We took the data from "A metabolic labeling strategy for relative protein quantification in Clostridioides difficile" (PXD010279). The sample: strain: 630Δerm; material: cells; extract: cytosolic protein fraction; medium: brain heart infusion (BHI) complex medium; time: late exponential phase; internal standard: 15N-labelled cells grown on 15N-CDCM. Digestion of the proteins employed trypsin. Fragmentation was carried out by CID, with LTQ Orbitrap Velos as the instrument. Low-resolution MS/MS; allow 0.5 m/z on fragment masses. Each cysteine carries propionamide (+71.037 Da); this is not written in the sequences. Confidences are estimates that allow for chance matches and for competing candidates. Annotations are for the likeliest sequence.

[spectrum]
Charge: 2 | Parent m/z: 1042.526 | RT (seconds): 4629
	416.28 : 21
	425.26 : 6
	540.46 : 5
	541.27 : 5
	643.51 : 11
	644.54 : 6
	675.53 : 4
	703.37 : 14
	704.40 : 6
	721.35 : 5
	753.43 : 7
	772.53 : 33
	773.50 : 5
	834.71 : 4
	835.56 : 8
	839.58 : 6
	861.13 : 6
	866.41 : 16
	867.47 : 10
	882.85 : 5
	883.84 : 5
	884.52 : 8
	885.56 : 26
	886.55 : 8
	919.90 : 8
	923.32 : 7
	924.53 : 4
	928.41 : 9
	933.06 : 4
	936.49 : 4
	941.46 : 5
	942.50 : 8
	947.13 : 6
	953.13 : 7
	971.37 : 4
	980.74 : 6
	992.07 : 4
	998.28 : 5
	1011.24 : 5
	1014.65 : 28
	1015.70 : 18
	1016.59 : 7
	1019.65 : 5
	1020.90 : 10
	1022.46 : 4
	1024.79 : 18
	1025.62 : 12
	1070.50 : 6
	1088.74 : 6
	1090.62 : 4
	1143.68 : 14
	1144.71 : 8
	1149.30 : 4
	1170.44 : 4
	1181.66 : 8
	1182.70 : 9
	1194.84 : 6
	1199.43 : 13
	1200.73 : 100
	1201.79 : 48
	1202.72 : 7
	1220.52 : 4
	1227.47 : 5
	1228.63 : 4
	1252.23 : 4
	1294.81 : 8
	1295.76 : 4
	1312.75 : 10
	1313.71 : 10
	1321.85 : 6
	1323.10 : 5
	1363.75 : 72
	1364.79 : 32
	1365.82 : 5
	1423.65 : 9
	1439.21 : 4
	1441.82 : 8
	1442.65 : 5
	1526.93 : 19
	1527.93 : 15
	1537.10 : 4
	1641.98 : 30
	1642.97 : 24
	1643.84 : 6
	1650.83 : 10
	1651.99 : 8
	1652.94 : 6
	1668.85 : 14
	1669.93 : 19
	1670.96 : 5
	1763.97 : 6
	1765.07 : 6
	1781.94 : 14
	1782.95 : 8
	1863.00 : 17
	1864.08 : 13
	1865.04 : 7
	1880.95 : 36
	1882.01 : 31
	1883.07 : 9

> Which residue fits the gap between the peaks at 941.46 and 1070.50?
The residue matching the gap of 129.04 is glutamate (E), residue mass 129.04.

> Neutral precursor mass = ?
2083.037 Da, where the mass equals 2 times (m/z − 1.00728).

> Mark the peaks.
y(4) at 416.28, y(6) +NI at 643.51, y(7) +E at 772.53, y(8) +I at 885.56, y(9) +E at 1014.65, y(10) +E at 1143.68, y(11) +G at 1200.73, y(12) +Y at 1363.75, y(13) +Y at 1526.93, y(14) +D at 1641.98, y(16)(2+) +TI at 928.41, b(6) at 721.35, b(7) +Y at 884.52, b(8) +G at 941.46, b(9) +E at 1070.50, b(10) +E at 1199.43, b(11) +I at 1312.75, b(12) +E at 1441.82, b(14) +NI at 1668.85, b(15) +L at 1781.94, b(16) +V at 1880.95, y(11)-H2O at 1182.70, b(4)-H2O at 425.26, b(5)-H2O at 540.46, b(6)-H2O at 703.37, b(7)-H2O at 866.41, b(10)-H2O at 1181.66, b(12)-H2O at 1423.65, b(14)-H2O at 1650.83, b(15)-H2O at 1763.97, b(16)-H2O at 1863.00, y(6)+i at 644.54, y(7)+i at 773.50, b(7)-H2O+i at 867.47, y(8)+i at 886.55, y(9)+i at 1015.70, y(10)+i at 1144.71, y(11)+i at 1201.79, b(11)+i at 1313.71, y(12)+i at 1364.79, b(12)+i at 1442.65, y(13)+i at 1527.93, y(14)+i at 1642.97, b(14)-H2O+i at 1651.99, b(15)-H2O+i at 1765.07, b(15)+i at 1782.95, b(16)-H2O+i at 1864.08, b(16)+i at 1882.01

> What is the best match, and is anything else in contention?
VETIDYYGEEIENILVGK
Match confidence: 99%